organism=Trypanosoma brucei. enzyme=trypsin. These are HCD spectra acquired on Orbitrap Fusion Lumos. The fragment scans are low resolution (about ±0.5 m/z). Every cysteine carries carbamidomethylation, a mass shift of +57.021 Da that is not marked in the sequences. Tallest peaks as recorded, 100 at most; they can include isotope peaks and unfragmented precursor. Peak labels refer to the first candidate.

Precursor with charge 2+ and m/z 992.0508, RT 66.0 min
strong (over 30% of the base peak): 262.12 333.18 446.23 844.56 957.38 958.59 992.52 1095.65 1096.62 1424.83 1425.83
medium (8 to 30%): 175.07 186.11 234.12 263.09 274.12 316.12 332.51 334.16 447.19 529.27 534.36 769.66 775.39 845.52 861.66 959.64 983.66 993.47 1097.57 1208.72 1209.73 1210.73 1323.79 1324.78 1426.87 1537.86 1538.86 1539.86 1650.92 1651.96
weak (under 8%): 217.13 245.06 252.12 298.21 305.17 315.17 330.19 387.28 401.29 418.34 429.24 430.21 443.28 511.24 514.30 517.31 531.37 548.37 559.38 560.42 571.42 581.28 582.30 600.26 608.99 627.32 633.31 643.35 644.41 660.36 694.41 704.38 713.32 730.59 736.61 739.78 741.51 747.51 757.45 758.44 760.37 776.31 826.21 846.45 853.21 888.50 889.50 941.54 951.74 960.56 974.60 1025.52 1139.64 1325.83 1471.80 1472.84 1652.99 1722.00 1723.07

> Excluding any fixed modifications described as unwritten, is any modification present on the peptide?
The answer is no.

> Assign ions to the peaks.
y_1 = 175.07, a_2 = 234.12, b_2-17 = 245.06, b_2 = 262.12, y_2 = 274.12, a_3 = 305.17, b_3-18 = 315.17, b_3-17 = 316.12, b_3 = 333.18, y_3 = 387.28, a_4 = 418.34, b_4-17 = 429.24, b_4 = 446.23, b_4 M+1 = 447.19, y_4-17 = 517.31, a_5 = 531.37, y_4 = 534.36, y_9^2+ = 548.37, b_5 = 559.38, y_5 = 633.31, b_6-17 = 643.35, b_6 = 660.36, b_7-18 = 757.45, b_7-17 = 758.44, y_13^2+ = 769.66, b_7 = 775.39, b_7 M+1 = 776.31, y_7 = 844.56, y_7 M+1 = 845.52, y_15^2+ = 861.66, b_8 = 888.50, b_8 M+1 = 889.50, y_8-17 = 941.54, y_8 = 958.59, y_8 M+1 = 959.64, b_9 = 1025.52, y_9 = 1095.65, y_9 M+1 = 1096.62, b_10 = 1139.64, y_10 = 1208.72, y_10 M+1 = 1209.73, y_11 = 1323.79, y_11 M+1 = 1324.78, y_12 = 1424.83, y_12 M+1 = 1425.83, y_13 = 1537.86, y_13 M+1 = 1538.86, y_14 = 1650.92, y_14 M+1 = 1651.96, y_15 = 1722.00, y_15 M+1 = 1723.07

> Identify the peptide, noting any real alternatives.
- NFALITDIHNPNVFLVR - 0.99

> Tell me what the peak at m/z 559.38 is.
For m/z 559.38, the assignment is b_5: the first 5 residues (NFALI), charge 1+.